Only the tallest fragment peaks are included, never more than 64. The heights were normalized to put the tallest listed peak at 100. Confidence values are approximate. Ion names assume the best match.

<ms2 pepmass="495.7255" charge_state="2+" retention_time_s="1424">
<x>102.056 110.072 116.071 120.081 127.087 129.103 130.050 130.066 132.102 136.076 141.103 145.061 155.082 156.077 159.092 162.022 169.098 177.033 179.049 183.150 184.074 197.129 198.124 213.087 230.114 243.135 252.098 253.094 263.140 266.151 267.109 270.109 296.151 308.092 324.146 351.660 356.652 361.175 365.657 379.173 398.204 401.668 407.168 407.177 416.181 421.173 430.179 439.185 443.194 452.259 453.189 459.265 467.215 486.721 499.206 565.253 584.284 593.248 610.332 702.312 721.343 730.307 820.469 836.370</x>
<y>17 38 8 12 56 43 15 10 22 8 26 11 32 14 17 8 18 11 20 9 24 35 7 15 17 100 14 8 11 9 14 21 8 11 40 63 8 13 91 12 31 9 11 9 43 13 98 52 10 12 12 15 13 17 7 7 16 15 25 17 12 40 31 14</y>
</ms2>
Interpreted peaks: 132.102 [y1]; 398.204 [y3]; 584.284 [y4]; 721.343 [y5]; 361.175 [y5^2]; 836.370 [y6]; 467.215 [y7^2]; 155.082 [b2]; 270.109 [b3]; 407.168 [b4]; 593.248 [b5]; 730.307 [b6]; 365.657 [b6^2]; 430.179 [b7^2]; 243.135 [y2-H2O]; 252.098 [b3-H2O]; 356.652 [b6-H2O^2]; 421.173 [b7-H2O^2]; 127.087 [a2]; 379.173 [a4]; 565.253 [a5]; 702.312 [a6]; 486.721 [precursor-H2O^2]; 213.087 [internal PD]; 253.094 [internal DH]; 267.109 [internal HE]; 296.151 [internal HW-CO]; 324.146 [internal HW]; 453.189 [internal WHE]; 102.056 [immonium E]; 110.072 [immonium H]; 159.092 [immonium W]
First choice: GPDHWHEL
Confidence: almost certain, 99%
Formula: C45H59N13O13
Monoisotopic mass: 989.4355 Da
Precursor error: +0.9 ppm
Share of listed intensity explained: 58%
Cleavages seen: 7 of 7
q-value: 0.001
Source protein: Carbonic anhydrase 3 (Ca3, P16015)
Species: Mus musculus
Observed mass: 989.436 Da
Order not fixed by the main ion series: none

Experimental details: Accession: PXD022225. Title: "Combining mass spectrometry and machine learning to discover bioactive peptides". The sample comes from Mus musculus. These are peptides measured without any protease digest. Fragment ions were generated by HCD.